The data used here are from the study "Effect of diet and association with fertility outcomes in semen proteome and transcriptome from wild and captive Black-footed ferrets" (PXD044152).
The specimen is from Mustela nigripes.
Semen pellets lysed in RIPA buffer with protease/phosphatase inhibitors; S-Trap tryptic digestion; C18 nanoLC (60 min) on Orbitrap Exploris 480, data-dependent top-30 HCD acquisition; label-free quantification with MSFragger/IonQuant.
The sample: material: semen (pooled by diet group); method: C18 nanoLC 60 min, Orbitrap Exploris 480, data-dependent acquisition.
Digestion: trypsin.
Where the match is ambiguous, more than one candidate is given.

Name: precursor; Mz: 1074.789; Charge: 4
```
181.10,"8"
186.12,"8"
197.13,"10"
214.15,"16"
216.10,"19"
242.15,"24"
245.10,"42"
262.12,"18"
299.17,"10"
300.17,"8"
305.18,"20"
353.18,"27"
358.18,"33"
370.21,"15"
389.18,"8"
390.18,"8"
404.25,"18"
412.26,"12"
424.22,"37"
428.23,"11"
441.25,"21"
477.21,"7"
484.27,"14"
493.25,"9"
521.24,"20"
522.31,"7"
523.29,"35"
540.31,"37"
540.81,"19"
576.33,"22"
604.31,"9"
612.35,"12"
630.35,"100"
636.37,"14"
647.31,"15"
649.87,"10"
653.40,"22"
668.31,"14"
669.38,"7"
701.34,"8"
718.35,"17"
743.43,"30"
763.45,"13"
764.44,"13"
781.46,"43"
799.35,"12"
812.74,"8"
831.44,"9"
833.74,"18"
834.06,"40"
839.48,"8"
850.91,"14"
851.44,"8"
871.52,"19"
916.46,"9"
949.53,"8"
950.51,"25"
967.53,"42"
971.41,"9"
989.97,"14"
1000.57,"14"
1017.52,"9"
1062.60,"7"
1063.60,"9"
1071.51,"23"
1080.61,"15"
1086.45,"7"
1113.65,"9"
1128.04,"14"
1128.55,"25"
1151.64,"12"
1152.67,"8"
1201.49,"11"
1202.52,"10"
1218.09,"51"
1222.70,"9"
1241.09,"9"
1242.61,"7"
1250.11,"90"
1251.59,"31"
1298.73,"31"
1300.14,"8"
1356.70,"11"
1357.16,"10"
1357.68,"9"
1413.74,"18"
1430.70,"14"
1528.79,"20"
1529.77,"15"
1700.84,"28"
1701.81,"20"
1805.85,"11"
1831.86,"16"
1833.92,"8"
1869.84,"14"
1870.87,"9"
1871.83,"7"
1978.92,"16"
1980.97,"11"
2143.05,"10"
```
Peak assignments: y6+ (630.35); y22++ (1250.11); y22-CH4SO++ (1218.09); b7+ (781.46); internal PM(ox) (245.10); b8+ (967.53); b4-NH3+ (424.22); b5+ (540.31); b5-NH3+ (523.29); internal PM(ox)L (358.18); y12+ (1298.73); y7+ (743.43); y16+ (1700.84); b3-NH3+ (353.18); y20++ iso1 (1128.55); b8-NH3+ (950.51); b2+ (242.15); y19++ (1071.51); b6+ (653.40); b4+ (441.25); y3+ (305.18); y14+ (1528.79); internal PM(ox)LY (521.24); internal SQ (216.10); y8+ (871.52); internal FN (262.12); y13+ (1413.74); y22+++ (833.74); y4+ (404.25); a2+ (214.15); y17+ (1831.86); y18+ (1978.92); b9+ (1080.61); b3+ (370.21); b6-NH3+ (636.37); y9+ (1000.57); y18++ (989.97); internal PM(ox)LYF (668.31); y16++ (850.91); y20++ (1128.04); b7-NH3+ (764.44); b7-H2O+ (763.45); y11-H2O++ (612.35); internal LQAV (412.26); b10+ (1151.64); internal PM(ox)LYFM (799.35); internal LQW (428.23); internal VP (197.13); internal QAV (299.17); y12++ (649.87); y10+ (1113.65); y17++ (916.46); y22-H2O++ (1241.09); b9-NH3+ (1063.60); b11+ (1222.70); b8-H2O+ (949.53); b32++ (1833.92); internal WI (300.17); internal QFN (390.18); b9-H2O+ (1062.60); b5-H2O+ (522.31)
Best candidate: QLQAVLQWIAASQFNVPM(ox)LYFMGDDDGQLEKLPEVSAK
Reliability: confident, 99%
Close rivals: none
Elemental formula: C194H299N47O59S2
Theoretical neutral mass: 4295.1283 Da
Backbone bonds with an ion: 26 of 37
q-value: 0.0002
Protein match: A-kinase anchor protein 4 (AKAP4, A0A8U0MUB6)
Neutral mass: 4295.127 Da
Stretches of unproven order: Q1-L2, S12-V16, P17-M18, G23-D24, G27-Q28, P33-E34, S36-K38